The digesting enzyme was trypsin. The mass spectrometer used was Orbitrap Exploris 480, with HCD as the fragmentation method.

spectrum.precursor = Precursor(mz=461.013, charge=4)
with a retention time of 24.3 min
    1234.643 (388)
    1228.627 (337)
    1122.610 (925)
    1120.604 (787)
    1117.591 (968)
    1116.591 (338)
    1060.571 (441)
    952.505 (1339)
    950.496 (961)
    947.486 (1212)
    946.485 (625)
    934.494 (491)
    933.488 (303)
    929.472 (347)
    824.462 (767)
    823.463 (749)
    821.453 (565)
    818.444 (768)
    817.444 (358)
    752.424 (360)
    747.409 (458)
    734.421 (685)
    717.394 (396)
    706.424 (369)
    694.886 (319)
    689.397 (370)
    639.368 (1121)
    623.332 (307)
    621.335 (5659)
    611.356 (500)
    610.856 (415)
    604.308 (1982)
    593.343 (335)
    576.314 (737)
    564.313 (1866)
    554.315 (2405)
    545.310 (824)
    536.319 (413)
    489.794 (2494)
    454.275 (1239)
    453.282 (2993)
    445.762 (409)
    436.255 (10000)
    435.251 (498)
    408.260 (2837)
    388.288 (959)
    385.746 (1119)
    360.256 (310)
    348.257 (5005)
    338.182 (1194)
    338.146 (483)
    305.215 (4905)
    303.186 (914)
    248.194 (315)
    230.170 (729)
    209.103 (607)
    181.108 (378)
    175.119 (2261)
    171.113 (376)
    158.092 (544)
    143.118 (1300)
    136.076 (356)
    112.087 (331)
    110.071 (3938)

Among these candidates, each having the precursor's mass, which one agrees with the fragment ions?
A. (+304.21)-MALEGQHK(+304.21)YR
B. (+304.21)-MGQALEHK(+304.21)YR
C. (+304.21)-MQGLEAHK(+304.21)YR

C
Matched ions (b and y): 8 for A, 10 for B and 14 for C.

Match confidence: very high
Marked peaks:
m/z 110.071: Imm-H
m/z 112.087: Imm-R-NH3
m/z 136.076: Imm-Y
m/z 143.118: int. GL-CO
m/z 158.092: y1-NH3+
m/z 171.113: int. GL
m/z 175.119: y1+
m/z 181.108: int. AH-CO
m/z 209.103: int. AH
m/z 303.186: y4+++
m/z 305.215: intact tag
m/z 338.146: int. EAH
m/z 338.182: y2+
m/z 385.746: y3++
m/z 408.260: a1+
m/z 436.255: b1+
m/z 445.762: y4-NH3++
m/z 454.275: y4++
m/z 489.794: y5++
m/z 536.319: a2+
m/z 545.310: y6-H2O++
m/z 554.315: y6++
m/z 564.313: b2+
m/z 593.343: a3+
m/z 604.308: b3-NH3+
m/z 610.856: y7++
m/z 611.356: y7++ iso1
m/z 621.335: b3+
m/z 639.368: y8++
m/z 694.886: y9-NH3++
m/z 706.424: a4+
m/z 717.394: b4-NH3+
m/z 734.421: b4+
m/z 934.494: b6+